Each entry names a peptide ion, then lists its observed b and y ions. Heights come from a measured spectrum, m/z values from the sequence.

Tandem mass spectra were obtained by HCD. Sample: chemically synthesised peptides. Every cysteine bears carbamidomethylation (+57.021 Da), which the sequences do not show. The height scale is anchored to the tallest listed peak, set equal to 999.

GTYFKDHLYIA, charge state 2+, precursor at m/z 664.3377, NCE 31
	159.076 140 [b2]
	203.139 380 [y2]
	322.140 110 [b3]
	425.198 569 [b7^2]
	469.208 40 [b4]
	481.740 999 [b8^2]
	503.771 20 [y8^2]
	563.272 679 [b9^2]
	585.303 70 [y9^2]
	597.303 60 [b5]
	616.345 30 [y5]
	619.814 140 [b10^2]
	635.827 10 [y10^2]
	712.330 60 [b6]
	849.389 500 [b7]
	859.467 90 [y7]
	962.473 410 [b8]
	1006.536 100 [y8]
	1125.536 260 [b9]
	1169.599 40 [y9]

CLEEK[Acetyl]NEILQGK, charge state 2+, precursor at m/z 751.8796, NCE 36
	147.113 380 [y1]
	204.134 949 [y2]
	274.122 729 [b2]
	332.193 649 [y3]
	403.165 659 [b3]
	445.277 999 [y4]
	532.207 60 [b4]
	558.361 340 [y5]
	687.404 240 [y6]
	702.313 50 [b5]
	801.446 430 [y7]
	816.356 50 [b6]
	945.398 60 [b7]
	971.552 290 [y8]
	1100.595 210 [y9]
	1229.637 330 [y10]

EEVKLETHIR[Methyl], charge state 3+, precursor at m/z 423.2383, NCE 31
	189.135 500 [y1]
	220.142 799 [y3^2]
	259.092 130 [b2]
	270.666 629 [y4^2]
	302.219 999 [y2]
	335.188 90 [y5^2]
	391.730 509 [y6^2]
	439.278 629 [y3]
	455.777 869 [y7^2]
	505.311 200 [y8^2]
	540.325 649 [y4]
	599.340 30 [b5]
	669.368 719 [y5]
	728.383 30 [b6]
	782.452 909 [y6]
	910.547 40 [y7]

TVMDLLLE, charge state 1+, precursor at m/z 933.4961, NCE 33
	201.123 709 [b2]
	261.145 160 [y2]
	332.164 210 [b3]
	374.229 60 [y3]
	447.191 999 [b4]
	560.275 739 [b5]
	673.359 310 [b6]
	786.443 80 [b7]

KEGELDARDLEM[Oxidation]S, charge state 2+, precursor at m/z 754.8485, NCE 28
	253.085 410 [y2]
	258.145 295 [b2]
	315.166 66 [b3]
	382.128 131 [y3]
	444.209 213 [b4]
	495.212 98 [y4]
	507.746 98 [b9^2]
	557.293 229 [b5]
	564.288 131 [b10^2]
	628.810 770 [b11^2]
	672.320 737 [b6]
	702.327 999 [b12^2]
	743.357 49 [b7]
	766.340 98 [y6]
	837.377 852 [y7]
	899.458 82 [b8]
	952.404 459 [y8]
	1014.485 229 [b9]
	1065.488 442 [y9]
	1127.569 115 [b10]
	1194.531 66 [y10]
	1251.552 753 [y11]
	1256.612 213 [b11]
	1380.595 328 [y12]

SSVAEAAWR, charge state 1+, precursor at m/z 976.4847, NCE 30
	175.119 819 [y1]
	274.140 140 [b3]
	345.177 210 [b4]
	361.198 140 [y2]
	432.235 100 [y3]
	474.219 180 [b5]
	503.272 999 [y4]
	545.257 290 [b6]
	616.294 270 [b7]

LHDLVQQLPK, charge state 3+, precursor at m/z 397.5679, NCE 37
	147.113 200 [y1]
	244.166 759 [y2]
	251.150 420 [b2]
	357.250 70 [y3]
	366.177 999 [b3]
	479.261 260 [b4]
	485.308 10 [y4]
	578.330 80 [b5]
	613.367 20 [y5]